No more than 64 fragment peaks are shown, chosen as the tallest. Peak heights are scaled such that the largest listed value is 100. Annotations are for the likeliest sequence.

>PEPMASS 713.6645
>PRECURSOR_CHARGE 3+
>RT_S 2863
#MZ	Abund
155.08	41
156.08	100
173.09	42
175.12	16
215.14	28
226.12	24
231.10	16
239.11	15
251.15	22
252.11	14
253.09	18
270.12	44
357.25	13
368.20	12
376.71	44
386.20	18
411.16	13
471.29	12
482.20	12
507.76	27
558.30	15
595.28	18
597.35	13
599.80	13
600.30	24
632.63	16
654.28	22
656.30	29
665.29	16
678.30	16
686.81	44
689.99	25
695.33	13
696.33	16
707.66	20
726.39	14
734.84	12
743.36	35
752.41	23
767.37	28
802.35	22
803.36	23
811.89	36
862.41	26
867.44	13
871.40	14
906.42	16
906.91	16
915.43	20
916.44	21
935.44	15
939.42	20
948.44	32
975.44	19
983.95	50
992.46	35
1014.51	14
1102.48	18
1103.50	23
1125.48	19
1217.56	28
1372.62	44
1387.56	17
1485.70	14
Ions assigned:
mz,ion
156.08,y1
983.95,y18^2+
1372.62,y12
686.81,y12^2+
270.12,y2
376.71,y6^2+
173.09,b2
155.08,b2-H2O
811.89,y14^2+
743.36,y13^2+
992.46,b19^2+
948.44,y17^2+
656.30,y18^3+
767.37,b8
507.76,y8^2+
862.41,y15^2+
689.99,y19^3+
226.12,b3-H2O
752.41,y6
251.15,internal-HL
654.28,b7
707.66,precursor-H2O^3+
1125.48,b12
975.44,y18-NH3^2+
253.09,y2-NH3
1387.56,b14
678.30,y12-NH3^2+
632.63,y17^3+
239.11,internal-TH
935.44,b18^2+
252.11,y2-H2O
1014.51,y8
1485.70,y13
867.44,y7
734.84,y13-NH3^2+
368.20,y6-NH3^2+
Interpretation: ATAGDTHLGGEDFDNRLVNH, very strong, 99%
Molecular formula: C89H135N29O33
Theoretical neutral mass: 2137.9777 Da
Mass error: -2.8 ppm
Matched intensity: 67%
Backbone bonds with an ion: 12 of 19

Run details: The sample was taken from Homo sapiens. Conditions of this sample: material: lung tissue; clinical group: lung adenocarcinoma tumor; method: nanoLC-MS/MS, Q Exactive Plus, data-dependent, label-free. Method used for fragmentation: HCD.